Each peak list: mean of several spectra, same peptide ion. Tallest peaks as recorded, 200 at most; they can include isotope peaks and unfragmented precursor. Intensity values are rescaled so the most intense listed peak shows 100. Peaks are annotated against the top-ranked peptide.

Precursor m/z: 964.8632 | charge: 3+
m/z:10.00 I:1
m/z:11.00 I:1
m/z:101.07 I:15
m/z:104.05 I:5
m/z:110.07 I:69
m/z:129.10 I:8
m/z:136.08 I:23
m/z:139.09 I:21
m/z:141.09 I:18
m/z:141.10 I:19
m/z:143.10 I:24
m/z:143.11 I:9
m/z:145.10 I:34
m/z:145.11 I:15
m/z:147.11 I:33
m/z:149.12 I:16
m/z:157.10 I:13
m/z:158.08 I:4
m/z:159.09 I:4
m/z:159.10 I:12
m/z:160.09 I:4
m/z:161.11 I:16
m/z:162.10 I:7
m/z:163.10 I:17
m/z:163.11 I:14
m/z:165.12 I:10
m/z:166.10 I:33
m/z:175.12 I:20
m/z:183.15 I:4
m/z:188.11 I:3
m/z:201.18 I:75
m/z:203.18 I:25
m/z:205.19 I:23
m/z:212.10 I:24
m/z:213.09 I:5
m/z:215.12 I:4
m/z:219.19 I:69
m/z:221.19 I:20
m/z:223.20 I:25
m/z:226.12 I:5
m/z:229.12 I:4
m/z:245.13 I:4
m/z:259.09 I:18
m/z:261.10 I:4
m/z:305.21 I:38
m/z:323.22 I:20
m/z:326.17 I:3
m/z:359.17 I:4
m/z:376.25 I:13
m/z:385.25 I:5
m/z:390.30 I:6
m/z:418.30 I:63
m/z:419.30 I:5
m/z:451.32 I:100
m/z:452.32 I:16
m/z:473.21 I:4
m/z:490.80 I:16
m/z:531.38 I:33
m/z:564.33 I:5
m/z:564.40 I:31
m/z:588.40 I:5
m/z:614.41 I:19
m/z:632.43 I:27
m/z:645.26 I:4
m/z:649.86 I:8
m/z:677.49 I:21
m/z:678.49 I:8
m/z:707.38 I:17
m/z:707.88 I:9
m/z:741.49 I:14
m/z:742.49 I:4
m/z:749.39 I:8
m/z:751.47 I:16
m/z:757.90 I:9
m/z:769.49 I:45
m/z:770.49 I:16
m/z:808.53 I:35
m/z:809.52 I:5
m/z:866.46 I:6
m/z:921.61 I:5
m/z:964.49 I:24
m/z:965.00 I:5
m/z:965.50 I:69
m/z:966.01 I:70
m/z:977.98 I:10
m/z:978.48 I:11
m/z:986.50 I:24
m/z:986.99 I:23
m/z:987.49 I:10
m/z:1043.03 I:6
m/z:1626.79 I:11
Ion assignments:
451.32: y1
564.40: y2
677.49: y3
808.53: y4
921.61: y5
418.30: b1
531.38: b2
632.43: b3
769.49: b4
385.25: b4(2+)
490.80: b6(2+)
564.33: b7(2+)
649.86: b9(2+)
707.38: b10(2+)
757.90: b11(2+)
986.50: b15(2+)
1043.03: b16(2+)
614.41: b3-H2O
751.47: b4-H2O
376.25: b4-H2O(2+)
749.39: b11-NH3(2+)
977.98: b15-NH3(2+)
390.30: a1
741.49: a4
212.10: int(PN)
229.12: int(LD)
245.13: int(IM)
359.17: int(PNF)
473.21: int(PNFN)
645.26: int(PNFNGN(deam))
104.05: immonium M
110.07: immonium H
305.21: cleaved tag
419.30: b1 iso1
452.32: y1 iso1
678.49: y3 iso1
707.88: b10(2+) iso1
742.49: a4 iso1
770.49: b4 iso1
978.48: b15-NH3(2+) iso1
986.99: b15(2+) iso1
987.49: b15(2+) iso2
Ranking:
#1 (itraq8)-IITHPNFNGN(deam)TLDNDIMLIK(itraq8) (confidence 0.70)
#2 (itraq8)-IITHPNFN(deam)GNTLDNDIMLIK(itraq8) (confidence 0.30)

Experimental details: The sample was obtained from Escherichia coli. MS/MS fragmentation: HCD.